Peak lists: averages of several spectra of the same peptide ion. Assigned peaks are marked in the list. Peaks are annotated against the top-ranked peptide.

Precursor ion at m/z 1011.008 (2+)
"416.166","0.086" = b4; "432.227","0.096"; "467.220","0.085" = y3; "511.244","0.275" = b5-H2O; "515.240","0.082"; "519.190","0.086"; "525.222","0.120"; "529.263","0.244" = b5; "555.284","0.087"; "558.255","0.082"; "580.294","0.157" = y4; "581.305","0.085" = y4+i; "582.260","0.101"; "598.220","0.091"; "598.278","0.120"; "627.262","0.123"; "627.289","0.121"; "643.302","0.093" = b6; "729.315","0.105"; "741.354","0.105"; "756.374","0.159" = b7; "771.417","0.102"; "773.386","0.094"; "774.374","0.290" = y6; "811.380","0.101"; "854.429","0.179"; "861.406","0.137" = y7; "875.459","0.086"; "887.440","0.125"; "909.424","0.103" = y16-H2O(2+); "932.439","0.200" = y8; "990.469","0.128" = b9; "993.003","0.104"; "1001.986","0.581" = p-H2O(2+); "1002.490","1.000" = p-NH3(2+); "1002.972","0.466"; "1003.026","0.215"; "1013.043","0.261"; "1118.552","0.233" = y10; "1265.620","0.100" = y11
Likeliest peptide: QGETINIFSVASGHLYER
P(correct): 99%
Mods: none
Molecular formula: C89H137N25O29
Calculated monoisotopic mass: 2020.0014 Da
Explained intensity: 56%
Backbone bonds with an ion: 11 of 17

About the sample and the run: Organism: Zea mays. Fragmentation type: CID.